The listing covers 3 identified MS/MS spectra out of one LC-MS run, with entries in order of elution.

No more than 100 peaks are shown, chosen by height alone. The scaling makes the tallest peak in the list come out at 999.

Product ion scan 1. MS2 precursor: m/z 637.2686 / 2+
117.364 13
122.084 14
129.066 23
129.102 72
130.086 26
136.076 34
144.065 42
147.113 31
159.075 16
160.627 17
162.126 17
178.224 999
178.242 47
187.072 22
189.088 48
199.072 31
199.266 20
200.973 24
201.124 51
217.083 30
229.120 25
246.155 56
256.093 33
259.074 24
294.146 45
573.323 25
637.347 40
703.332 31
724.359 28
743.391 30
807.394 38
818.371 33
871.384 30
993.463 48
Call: DTGEM(+15.99)SETLM(+15.99)K
Estimated probability: 90%
Fragment matches: {"129.102": "y1-H2O", "993.463": "y9-CH4SO", "189.088": "a2", "294.146": "y2", "807.394": "y7-CH4SO", "256.093": "b3-H2O", "199.072": "b2-H2O", "147.113": "y1", "217.083": "b2", "871.384": "y7", "724.359": "y6", "130.086": "y1-NH3", "573.323": "y5-CH4SO"}

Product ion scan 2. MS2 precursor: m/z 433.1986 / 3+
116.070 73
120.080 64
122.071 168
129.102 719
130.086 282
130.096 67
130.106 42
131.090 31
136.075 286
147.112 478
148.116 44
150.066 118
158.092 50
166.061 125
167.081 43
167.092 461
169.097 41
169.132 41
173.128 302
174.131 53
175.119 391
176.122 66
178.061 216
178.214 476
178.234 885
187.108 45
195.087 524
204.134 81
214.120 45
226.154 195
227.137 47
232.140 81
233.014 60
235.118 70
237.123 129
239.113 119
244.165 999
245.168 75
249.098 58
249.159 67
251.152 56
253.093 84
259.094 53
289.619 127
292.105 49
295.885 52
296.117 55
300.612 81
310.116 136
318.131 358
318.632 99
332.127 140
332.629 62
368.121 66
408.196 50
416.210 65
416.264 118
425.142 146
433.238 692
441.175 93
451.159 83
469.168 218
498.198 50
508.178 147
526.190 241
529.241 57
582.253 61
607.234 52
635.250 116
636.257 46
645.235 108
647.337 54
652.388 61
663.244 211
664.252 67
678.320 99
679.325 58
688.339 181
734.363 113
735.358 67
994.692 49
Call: GHDDTHLYDPK
Estimated probability: 99%
Fragment matches: {"244.165": "y2", "129.102": "y1-H2O", "195.087": "b2", "147.112": "y1", "167.092": "a2", "136.075": "imm. Y", "130.086": "y1-NH3", "526.190": "b5", "469.168": "int HDDT", "663.244": "b6", "226.154": "y2-H2O", "508.178": "b5-H2O", "425.142": "b4", "332.127": "b6^2", "310.116": "b3", "635.250": "a6", "645.235": "b6-H2O", "245.168": "y2 13C", "664.252": "b6 13C", "368.121": "int HDD", "332.629": "b6^2 13C", "529.241": "int HLYD", "292.105": "b3-H2O", "227.137": "y2-NH3", "636.257": "a6 13C", "148.116": "y1 13C", "130.106": "y1-H2O 13C", "131.090": "y1-NH3 13C"}

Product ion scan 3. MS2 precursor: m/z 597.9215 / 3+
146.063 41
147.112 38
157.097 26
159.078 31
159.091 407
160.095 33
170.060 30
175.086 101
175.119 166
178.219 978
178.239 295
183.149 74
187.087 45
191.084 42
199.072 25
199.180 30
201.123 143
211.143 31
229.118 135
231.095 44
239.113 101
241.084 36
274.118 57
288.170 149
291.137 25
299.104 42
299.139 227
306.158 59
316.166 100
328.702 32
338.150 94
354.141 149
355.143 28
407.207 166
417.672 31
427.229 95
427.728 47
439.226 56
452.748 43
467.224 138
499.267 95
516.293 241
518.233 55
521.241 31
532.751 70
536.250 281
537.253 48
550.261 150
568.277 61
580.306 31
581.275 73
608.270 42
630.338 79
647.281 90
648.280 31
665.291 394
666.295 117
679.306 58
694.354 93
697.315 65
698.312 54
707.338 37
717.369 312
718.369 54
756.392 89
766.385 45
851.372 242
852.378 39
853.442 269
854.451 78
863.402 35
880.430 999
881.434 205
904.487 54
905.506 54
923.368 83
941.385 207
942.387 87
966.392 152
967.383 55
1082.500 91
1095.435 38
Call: HTDITEEDWEETMR
Estimated probability: 99%
Fragment matches: {"159.091": "imm. W", "665.291": "y5", "536.250": "y4", "851.372": "y6", "941.385": "b8", "175.119": "y1", "407.207": "y3", "966.392": "y7", "550.261": "b5-H2O", "354.141": "b3", "467.224": "b4", "666.295": "y5 13C", "239.113": "b2", "647.281": "y5-H2O", "942.387": "b8 13C", "923.368": "b8-H2O", "697.315": "b6", "568.277": "b5", "306.158": "y2", "679.306": "b6-H2O", "518.233": "y4-H2O", "698.312": "b6 13C", "537.253": "y4 13C", "852.378": "y6 13C", "1095.435": "y8", "160.095": "imm. W 13C", "417.672": "y6-NH3^2", "648.280": "y5-H2O 13C", "355.143": "b3 13C"}

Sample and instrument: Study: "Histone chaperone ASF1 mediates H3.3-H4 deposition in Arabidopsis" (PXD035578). Organism of origin: Arabidopsis thaliana. Sample conditions: strain: Col-0; method: IP-MS, 140 min gradient, Orbitrap. Digestion was done with trypsin. Frag. method: HCD.